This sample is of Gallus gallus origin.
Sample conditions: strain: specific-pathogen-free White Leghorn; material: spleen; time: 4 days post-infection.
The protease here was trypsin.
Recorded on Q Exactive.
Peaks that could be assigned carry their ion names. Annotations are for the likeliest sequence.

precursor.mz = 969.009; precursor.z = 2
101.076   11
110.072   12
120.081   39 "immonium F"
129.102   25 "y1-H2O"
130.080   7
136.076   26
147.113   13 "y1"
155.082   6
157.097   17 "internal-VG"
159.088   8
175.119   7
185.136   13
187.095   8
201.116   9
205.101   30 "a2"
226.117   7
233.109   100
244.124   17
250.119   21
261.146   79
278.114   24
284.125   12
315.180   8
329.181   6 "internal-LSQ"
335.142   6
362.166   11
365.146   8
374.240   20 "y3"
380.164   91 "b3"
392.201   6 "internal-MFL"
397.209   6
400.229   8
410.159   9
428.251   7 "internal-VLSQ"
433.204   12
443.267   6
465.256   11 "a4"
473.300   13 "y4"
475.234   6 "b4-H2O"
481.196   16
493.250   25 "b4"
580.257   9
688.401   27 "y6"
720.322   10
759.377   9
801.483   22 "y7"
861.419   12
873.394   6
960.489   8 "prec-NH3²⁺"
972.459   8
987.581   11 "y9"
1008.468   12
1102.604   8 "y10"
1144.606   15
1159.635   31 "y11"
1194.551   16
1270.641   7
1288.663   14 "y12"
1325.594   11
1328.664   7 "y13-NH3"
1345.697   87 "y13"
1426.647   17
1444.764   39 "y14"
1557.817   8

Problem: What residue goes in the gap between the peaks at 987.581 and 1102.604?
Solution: Subtraction gives 115.023, which matches the residue mass of aspartate (D) (115.027).

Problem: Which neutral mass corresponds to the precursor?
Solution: First m/z − 1.00728, then × 2: 1936.003 Da.

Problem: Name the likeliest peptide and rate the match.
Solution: TMFLVGEGDSVLSQVLNK
Probability correct: 99%
Looks chimeric with: GPELLTMWFGESEANVR, charge 2, m/z 968.47; its peaks: b2 = 155.082, y1 = 175.119, b3 = 284.125, b4 = 397.209, y9 = 1008.468, y10 = 1194.551, y11 = 1325.594, y12 = 1426.647